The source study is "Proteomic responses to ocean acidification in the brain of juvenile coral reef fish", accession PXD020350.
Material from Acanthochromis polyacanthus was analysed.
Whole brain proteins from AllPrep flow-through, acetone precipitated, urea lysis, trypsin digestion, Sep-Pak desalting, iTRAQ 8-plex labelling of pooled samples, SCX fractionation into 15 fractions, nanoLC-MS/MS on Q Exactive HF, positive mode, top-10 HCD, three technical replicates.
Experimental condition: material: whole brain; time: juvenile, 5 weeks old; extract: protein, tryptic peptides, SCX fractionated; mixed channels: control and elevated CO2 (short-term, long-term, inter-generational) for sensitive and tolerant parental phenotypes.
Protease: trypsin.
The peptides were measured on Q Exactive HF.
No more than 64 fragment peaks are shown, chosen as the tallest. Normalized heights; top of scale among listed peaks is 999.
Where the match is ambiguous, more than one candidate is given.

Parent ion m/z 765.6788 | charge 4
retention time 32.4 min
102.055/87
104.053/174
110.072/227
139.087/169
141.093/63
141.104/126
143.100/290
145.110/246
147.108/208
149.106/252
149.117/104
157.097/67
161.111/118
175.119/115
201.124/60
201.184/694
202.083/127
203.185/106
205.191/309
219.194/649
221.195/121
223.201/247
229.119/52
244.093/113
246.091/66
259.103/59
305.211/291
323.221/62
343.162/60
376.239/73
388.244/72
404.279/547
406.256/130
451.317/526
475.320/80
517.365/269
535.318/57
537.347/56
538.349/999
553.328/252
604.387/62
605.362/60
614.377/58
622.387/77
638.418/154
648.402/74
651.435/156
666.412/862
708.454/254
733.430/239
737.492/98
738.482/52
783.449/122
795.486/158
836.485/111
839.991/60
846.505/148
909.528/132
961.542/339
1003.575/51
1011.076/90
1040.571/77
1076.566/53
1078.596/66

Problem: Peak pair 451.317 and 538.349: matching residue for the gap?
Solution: For a gap of 87.032, the match is serine (S), with residue mass 87.032.

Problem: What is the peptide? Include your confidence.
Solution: [iTRAQ8plex]-VISELNGK[iTRAQ8plex]DINEVMNSGLSK[iTRAQ8plex]
Conf.: strong

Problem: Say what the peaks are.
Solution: 102.055 imm E | 104.053 imm M | 259.103 NSG internal | 305.211 tag ion | 343.162 DIN internal | 404.279 b1 | 451.317 y1 | 517.365 b2 | 538.349 y2 | 651.435 y3 | 708.454 y4 | 795.486 y5 | 909.528 y6 | 1040.571 y7

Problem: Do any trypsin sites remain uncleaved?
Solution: 1, namely after K8.

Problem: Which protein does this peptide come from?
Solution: Large ribosomal subunit protein P2 (A0A3Q1GGV1), residues 42 to 61.

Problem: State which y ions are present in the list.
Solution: y1, y2, y3, y4, y5, y6 and y7.

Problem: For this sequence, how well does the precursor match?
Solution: m/z (calc) = 765.6848; error = -7.8 ppm.